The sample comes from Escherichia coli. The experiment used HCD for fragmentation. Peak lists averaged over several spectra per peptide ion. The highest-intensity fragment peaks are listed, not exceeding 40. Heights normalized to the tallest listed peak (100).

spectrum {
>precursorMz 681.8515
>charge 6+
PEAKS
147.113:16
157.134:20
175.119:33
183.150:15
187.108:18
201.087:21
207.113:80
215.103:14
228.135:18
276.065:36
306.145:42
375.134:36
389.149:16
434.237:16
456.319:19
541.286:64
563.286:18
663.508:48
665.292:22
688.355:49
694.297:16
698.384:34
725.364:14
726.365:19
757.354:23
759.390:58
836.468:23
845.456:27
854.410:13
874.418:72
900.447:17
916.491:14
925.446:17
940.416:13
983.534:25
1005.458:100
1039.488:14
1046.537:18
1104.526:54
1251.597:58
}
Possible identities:
* LN(deam)AQPHGASLYLPMEGLN(deam)C(cam)YRHAIAPLLFGADHPVLK	0.60
Identified fragments: 147.11 -> y1, 456.32 -> y4, 836.47 -> y8, 983.53 -> y9